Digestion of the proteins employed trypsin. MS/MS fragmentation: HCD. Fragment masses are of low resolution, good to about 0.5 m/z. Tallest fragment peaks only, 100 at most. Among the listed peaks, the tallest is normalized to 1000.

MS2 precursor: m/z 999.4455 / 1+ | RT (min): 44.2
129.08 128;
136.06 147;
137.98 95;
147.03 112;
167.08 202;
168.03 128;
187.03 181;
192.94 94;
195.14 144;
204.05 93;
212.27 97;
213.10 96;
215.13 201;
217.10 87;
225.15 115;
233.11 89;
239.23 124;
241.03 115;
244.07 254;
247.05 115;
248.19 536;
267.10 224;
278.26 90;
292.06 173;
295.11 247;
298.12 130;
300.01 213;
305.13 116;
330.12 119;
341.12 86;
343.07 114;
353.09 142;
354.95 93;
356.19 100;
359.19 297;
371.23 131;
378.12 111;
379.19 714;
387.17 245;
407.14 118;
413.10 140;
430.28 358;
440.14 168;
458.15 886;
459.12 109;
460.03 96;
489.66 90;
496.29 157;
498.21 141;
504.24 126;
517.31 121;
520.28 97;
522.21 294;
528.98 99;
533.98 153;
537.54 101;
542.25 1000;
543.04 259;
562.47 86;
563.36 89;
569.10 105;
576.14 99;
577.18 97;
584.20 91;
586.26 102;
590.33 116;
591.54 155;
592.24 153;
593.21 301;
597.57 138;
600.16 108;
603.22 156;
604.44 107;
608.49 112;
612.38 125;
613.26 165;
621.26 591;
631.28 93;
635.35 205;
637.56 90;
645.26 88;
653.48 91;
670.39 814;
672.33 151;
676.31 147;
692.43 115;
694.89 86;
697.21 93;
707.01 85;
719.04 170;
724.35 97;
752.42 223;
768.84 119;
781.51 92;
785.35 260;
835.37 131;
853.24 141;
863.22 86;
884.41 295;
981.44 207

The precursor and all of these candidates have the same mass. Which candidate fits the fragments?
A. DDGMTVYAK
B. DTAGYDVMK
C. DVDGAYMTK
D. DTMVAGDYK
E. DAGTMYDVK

It is C, DVDGAYMTK. Matched fragment ions of the b and y series: 4 for A, 5 for B, 15 for C, 4 for D and 5 for E.

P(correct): 0.99
Annotated peaks: 542.25 = y4 | 458.15 = b5 | 670.39 = y6 | 379.19 = y3 | 621.26 = b6 | 248.19 = y2 | 430.28 = a5 | 593.21 = a6 | 359.19 = a4 | 884.41 = y8 | 785.35 = y7 | 387.17 = b4 | 981.44 = parent-18 | 215.13 = b2 | 440.14 = b5-18 | 613.26 = y5 | 603.22 = b6-18 | 835.37 = b8-18 | 129.08 = y1-18 | 330.12 = b3 | 459.12 = b5 isotope | 724.35 = a7